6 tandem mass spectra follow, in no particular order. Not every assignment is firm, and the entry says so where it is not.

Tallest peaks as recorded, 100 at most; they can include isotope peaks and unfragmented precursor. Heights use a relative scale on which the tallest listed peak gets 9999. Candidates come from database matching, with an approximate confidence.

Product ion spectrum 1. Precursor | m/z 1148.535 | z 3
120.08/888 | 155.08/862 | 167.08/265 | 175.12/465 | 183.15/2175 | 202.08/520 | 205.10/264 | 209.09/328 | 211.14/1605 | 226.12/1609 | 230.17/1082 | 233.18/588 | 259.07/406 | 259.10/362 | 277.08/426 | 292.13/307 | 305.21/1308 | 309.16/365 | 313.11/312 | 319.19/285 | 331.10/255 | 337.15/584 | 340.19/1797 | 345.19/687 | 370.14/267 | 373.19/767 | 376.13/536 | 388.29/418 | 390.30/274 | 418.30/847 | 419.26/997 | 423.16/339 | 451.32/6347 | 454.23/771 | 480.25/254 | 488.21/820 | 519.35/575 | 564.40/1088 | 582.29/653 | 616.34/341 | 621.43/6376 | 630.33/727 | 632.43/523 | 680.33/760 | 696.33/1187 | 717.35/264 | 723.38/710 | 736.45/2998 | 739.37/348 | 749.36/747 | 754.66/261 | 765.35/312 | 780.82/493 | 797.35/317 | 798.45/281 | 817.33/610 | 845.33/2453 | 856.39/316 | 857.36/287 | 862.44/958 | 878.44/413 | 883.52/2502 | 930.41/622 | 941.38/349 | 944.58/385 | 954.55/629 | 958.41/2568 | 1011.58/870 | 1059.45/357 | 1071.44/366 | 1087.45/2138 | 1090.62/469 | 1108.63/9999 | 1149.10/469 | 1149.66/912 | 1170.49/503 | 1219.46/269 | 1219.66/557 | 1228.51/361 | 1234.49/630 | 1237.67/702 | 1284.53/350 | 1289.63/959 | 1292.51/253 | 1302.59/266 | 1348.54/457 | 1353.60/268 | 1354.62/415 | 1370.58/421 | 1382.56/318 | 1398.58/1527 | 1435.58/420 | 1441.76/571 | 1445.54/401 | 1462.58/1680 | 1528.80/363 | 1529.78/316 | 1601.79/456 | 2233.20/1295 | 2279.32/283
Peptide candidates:
1. [+304.2071]-NM[+31.9898]NC[+45.9877]IEM[+15.9949]GGNPLENSGFEPGAFDGLK[+304.2071] [40%]
Fragment annotation:
  1108.63 y8
  621.43 y3
  451.32 y1
  736.45 y4
  958.41 b5
  883.52 y5
  845.33 b4
  183.15 int(PL-CO)
  1087.45 b6
  340.19 int(PLE)
  1462.58 b10
  226.12 int(PGA)
  211.14 int(PL)
  1398.58 b10-CH4SO
  305.21 tag ion
  696.33 b3
  564.40 y2
  419.26 b1
  120.08 F immonium
  1011.58 y7
  155.08 int(PG)
  488.21 int(PGAFD)
  454.23 int(NPLE)
  373.19 int(PGAF)
  1237.67 y9
  582.29 b2
  1234.49 b7
  954.55 y6
  930.41 a5
  817.33 a4
  1441.76 y11
  1219.66 y9-H2O
  376.13 int(M[+15.9949]GGN)
  202.08 int(NS)
  1170.49 b7-CH4SO
  1090.62 y8-H2O
  1348.54 b9
  277.08 int(EM[+15.9949])
  259.07 int(EM[+15.9949]-H2O)
  1445.54 b10-NH3
  1528.80 y12
  259.10 int(NSG)
  1059.45 a6
  1284.53 b9-CH4SO
  941.38 b5-NH3
  292.13 int(SGF)
  205.10 int(GF)

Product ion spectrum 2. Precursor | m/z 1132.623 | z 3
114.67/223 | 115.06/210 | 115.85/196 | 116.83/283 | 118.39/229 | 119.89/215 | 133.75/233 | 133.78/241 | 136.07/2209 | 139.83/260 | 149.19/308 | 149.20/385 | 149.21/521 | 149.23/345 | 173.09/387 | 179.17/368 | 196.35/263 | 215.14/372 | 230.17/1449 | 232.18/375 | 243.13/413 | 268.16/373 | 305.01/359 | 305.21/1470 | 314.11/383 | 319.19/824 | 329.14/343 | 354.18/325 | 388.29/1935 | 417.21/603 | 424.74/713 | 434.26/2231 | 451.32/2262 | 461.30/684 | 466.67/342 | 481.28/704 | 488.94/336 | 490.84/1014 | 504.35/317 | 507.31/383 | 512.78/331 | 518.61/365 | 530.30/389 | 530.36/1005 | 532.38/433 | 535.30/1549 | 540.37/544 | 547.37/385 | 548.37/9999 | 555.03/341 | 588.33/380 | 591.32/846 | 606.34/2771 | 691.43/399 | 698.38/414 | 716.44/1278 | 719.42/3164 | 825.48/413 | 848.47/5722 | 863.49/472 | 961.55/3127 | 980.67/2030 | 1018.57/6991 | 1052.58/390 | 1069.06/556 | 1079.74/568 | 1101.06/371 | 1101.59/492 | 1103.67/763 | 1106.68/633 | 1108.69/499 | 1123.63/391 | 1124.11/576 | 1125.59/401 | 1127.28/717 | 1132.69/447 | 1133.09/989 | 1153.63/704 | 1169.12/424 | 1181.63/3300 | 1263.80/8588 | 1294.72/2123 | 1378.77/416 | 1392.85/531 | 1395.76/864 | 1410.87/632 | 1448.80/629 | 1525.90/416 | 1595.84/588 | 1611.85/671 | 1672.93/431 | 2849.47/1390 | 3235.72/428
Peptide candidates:
1. (tmtpro)-ETAIELGYLTAEQFDEW(ox)VK(tmtpro)PK(tmtpro) [75%]
Fragment annotation:
  548.37 y2
  1018.57 b7
  848.47 b5
  1181.63 b8
  719.42 b4
  961.55 b6
  606.34 b3
  451.32 y1
  434.26 b1
  136.07 Y immonium
  1294.72 b9
  980.67 y3
  535.30 b2
  305.21 tag ion
  490.84 y3++
  530.36 y2-H2O
  1395.76 b10
  1153.63 a8
  1448.80 b11-H2O
  1595.84 b12
  1079.74 y4
  540.37 y4++
  1392.85 y6-H2O
  863.49 int(EW(ox)VK(tmtpro))
  532.38 int(VK(tmtpro))
  243.13 int(IE)
  691.43 a4
  173.09 int(TA)
  507.31 a2
  588.33 b3-H2O
  215.14 int(LT)
  329.14 int(AEQ)

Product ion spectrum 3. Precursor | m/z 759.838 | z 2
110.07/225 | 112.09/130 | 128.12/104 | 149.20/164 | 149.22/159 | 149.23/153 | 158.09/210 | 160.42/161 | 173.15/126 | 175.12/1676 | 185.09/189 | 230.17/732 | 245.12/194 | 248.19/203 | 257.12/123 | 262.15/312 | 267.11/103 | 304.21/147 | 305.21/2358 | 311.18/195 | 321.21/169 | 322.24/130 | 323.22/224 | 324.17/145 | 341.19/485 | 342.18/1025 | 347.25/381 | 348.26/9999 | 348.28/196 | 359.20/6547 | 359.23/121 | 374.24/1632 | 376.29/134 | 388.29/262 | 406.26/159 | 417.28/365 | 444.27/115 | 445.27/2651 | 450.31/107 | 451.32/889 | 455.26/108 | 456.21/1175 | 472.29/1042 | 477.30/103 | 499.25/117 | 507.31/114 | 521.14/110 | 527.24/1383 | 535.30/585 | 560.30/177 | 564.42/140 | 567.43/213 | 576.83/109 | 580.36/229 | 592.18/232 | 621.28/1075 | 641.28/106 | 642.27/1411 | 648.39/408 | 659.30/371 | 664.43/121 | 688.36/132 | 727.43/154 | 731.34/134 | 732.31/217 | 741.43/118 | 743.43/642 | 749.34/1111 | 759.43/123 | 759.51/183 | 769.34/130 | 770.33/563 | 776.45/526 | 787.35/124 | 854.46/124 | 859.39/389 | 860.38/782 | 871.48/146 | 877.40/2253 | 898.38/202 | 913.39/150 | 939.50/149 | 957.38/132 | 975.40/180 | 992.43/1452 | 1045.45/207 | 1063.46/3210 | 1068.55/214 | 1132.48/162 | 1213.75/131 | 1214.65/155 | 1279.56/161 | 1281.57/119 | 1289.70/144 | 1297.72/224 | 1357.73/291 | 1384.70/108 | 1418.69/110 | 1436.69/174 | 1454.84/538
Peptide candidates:
1. [+304.2071]-C[+47.9847]ADQQC[+45.9877]IPSR [40%]
Fragment annotation:
  359.20 y3
  1063.46 y9
  305.21 tag ion
  877.40 y7
  175.12 y1
  992.43 y8
  642.27 b3
  527.24 b2
  456.21 b1
  749.34 y6
  621.28 y5
  472.29 y4
  342.18 y3-NH3
  860.38 y7-NH3
  770.33 b4
  341.19 y3-H2O
  859.39 y7-H2O
  262.15 y2
  732.31 y6-NH3
  158.09 y1-NH3
  1045.45 y9-H2O
  898.38 b5
  245.12 y2-NH3
  185.09 int(PS)
  975.40 y8-NH3
  112.09 R-NH3 immonium
  257.12 int(QQ)
  499.25 a2
  521.14 int(DQQC[+45.9877])
  455.26 y4-NH3

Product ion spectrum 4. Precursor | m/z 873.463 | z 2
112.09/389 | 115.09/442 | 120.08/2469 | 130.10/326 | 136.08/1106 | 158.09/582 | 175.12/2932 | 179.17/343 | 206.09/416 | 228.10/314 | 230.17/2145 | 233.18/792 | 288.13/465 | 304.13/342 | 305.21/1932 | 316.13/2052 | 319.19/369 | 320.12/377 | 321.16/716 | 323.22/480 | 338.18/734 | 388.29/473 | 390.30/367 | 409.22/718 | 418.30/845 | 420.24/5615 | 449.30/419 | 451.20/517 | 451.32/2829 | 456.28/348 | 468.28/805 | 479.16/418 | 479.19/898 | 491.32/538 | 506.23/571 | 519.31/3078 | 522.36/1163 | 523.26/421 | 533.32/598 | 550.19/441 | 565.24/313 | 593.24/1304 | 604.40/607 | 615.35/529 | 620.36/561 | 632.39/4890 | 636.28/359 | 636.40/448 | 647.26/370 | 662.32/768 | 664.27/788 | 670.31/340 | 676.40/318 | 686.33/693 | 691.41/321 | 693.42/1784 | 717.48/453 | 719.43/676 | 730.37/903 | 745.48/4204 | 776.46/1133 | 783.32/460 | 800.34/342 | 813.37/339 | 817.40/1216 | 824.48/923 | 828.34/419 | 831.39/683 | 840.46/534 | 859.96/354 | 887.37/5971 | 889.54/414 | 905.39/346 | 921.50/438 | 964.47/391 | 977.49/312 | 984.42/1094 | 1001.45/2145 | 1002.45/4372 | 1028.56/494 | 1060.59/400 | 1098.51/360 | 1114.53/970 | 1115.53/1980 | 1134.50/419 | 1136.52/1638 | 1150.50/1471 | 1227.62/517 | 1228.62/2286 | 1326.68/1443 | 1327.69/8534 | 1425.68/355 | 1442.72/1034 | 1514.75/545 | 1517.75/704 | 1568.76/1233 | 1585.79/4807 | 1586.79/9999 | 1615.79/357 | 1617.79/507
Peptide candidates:
1. (tmtpro)-DVLLPW(diox)YNAYR [90%]
Fragment annotation:
  887.37 y6-NH3
  420.24 b1
  632.39 b3
  745.48 b4
  519.31 b2
  175.12 y1
  1001.45 y7
  305.21 tag ion
  1326.68 y10
  593.24 int(PW(diox)YN)
  136.08 Y immonium
  984.42 y7-NH3
  1114.53 y8
  479.19 int(PW(diox)Y)
  664.27 int(PW(diox)YNA)
  338.18 y2
  409.22 y3
  321.16 y2-NH3
  686.33 y5
  604.40 a3
  158.09 y1-NH3
  506.23 y4-NH3
  491.32 a2
  1227.62 y9
  717.48 a4
  523.26 y4
  1060.59 b6
  112.09 R-NH3 immonium

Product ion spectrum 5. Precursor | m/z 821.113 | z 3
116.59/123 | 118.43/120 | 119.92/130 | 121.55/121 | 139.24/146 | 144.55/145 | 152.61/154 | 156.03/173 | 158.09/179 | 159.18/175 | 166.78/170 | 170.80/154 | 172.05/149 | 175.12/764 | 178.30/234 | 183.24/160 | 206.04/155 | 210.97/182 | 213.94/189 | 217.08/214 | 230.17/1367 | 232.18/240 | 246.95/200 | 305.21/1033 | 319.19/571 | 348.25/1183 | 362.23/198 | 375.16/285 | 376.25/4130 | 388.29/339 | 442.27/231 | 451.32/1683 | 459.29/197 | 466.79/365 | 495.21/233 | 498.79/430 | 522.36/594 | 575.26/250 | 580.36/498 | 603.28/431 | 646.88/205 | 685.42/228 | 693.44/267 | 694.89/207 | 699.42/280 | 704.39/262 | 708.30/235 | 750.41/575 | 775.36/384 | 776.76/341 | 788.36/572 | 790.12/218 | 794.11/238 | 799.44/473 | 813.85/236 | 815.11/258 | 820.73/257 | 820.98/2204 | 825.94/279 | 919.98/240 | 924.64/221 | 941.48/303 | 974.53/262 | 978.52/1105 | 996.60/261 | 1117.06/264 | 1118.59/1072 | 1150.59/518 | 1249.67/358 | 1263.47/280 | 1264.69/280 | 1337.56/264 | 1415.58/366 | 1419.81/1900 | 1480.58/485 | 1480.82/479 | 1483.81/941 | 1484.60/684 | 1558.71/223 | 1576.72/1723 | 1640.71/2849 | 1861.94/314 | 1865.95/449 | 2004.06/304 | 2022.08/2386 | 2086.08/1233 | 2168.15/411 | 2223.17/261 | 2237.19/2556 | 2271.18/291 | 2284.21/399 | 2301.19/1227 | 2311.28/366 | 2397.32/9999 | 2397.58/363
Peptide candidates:
1. (tmtpro)-APSW(kyn)IDTGLSEM(ox)RLEK(tmtpro) [85%]
Fragment annotation:
  376.25 b1
  2022.08 y15-CH4SO
  1419.81 y10-CH4SO
  451.32 y1
  2086.08 y15
  348.25 a1
  978.52 b6
  305.21 tag ion
  1483.81 y10
  750.41 b4
  580.36 y2
  603.28 int(PSW(kyn)ID)
  498.79 y5++
  466.79 y5-CH4SO++
  1249.67 b9
  941.48 b14++
  375.16 int(PSW(kyn))
  693.44 y3
  815.11 prec-H2O+++

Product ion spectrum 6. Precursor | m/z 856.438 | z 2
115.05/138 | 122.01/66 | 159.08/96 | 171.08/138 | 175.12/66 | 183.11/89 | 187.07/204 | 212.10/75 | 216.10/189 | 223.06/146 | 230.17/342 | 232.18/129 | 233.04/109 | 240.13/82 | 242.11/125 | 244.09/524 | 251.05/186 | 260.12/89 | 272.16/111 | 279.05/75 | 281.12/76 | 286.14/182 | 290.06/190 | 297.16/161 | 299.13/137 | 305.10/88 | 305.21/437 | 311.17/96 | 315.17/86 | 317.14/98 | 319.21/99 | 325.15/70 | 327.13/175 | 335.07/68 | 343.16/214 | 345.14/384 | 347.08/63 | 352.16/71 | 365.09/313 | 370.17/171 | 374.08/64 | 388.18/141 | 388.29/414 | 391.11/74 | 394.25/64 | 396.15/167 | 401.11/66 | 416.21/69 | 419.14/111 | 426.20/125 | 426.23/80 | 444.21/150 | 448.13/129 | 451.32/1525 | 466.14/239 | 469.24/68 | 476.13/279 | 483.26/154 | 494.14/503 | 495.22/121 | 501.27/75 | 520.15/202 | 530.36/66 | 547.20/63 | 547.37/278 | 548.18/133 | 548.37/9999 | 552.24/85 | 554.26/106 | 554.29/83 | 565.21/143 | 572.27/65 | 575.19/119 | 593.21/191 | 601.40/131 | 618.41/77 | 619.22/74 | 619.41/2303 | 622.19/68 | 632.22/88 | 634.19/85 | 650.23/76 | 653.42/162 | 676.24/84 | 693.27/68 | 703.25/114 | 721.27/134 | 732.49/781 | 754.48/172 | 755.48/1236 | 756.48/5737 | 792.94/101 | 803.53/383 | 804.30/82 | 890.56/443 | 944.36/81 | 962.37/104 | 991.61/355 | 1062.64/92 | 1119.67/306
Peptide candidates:
1. C[+45.9877]TGGEVGATSALAPK[+304.2071] [90%]
Fragment annotation:
  548.37 y2
  619.41 y3
  451.32 y1
  732.49 y4
  244.09 int(GGE)
  494.14 b5
  890.56 y6
  305.21 tag ion
  345.14 int(TGGE)
  803.53 y5
  991.61 y7
  365.09 b4
  1119.67 y9
  476.13 b5-H2O
  466.14 a5
  343.16 int(GGEV)
  187.07 int(GE)
  593.21 b6
  290.06 b3-H2O
  216.10 int(TGG)
  251.05 b2
  286.14 int(GEV)
  223.06 a2
  565.21 a6
  115.05 int(GG)
  721.27 b8
  601.40 y3-H2O
  242.11 int(ATS-H2O)
  575.19 b6-H2O
  703.25 b8-H2O
  272.16 int(SAL)
  233.04 b2-H2O
  962.37 b11-H2O
  317.14 int(GATS)
  159.08 int(TG)
  1062.64 y8
  260.12 int(ATS)
  632.22 b7-H2O
  804.30 b9-H2O
  650.23 b7
  693.27 a8
  122.01 a1
  530.36 y2-H2O
  347.08 b4-H2O

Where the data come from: The sample under study is from Mus musculus. The sample was digested using trypsin. The measurements were made on Orbitrap Fusion Lumos.